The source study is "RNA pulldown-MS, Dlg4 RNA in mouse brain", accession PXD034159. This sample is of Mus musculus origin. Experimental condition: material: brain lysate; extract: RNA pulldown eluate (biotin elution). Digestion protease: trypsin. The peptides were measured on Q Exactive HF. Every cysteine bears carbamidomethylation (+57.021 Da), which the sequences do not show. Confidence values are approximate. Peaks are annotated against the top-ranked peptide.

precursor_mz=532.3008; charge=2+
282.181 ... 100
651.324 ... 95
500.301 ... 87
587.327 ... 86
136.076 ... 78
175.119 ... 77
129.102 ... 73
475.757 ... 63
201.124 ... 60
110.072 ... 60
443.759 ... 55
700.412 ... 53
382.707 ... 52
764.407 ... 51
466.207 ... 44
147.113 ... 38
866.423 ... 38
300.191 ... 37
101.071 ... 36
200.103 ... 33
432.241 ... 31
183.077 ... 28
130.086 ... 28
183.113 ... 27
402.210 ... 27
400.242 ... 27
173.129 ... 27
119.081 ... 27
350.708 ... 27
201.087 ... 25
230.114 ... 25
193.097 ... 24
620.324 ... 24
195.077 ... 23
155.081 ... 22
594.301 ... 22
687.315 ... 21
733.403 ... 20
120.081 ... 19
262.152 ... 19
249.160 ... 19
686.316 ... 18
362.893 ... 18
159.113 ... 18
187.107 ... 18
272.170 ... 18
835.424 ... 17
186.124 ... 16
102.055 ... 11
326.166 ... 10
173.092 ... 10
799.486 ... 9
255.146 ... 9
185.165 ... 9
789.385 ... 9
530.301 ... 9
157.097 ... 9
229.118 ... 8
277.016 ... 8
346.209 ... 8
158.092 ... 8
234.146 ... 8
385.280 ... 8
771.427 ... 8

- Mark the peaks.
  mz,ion
175.119,y_1 +R
466.207,y_4 +GSM[Oxidation]
594.301,y_5 +K
651.324,y_6 +G
326.166,y_6++
764.407,y_7 +L
382.707,y_7++
432.241,y_8++ +V
475.757,y_9++ +S
201.124,b_2 +IS
300.191,b_3 +V
158.092,y_1-NH3
402.210,y_4-CH4SO
530.301,y_5-CH4SO
587.327,y_6-CH4SO
700.412,y_7-CH4SO
350.708,y_7-CH4SO++
400.242,y_8-CH4SO++
443.759,y_9-CH4SO++
183.113,b_2-H2O
282.181,b_3-H2O
173.129,a_2
500.301,parent-CH4SO++

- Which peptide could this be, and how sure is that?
  ISVLGKGSM[Oxidation]R (confident)

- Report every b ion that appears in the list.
  b2 and b3.

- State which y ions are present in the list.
  y1, y4, y5, y6, y7, y8 and y9.

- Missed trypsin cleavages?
  No cut occurred after K6, so the count is 1.

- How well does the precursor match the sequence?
  Compared with the calculated m/z (532.3001), the error amounts to +1.4 ppm.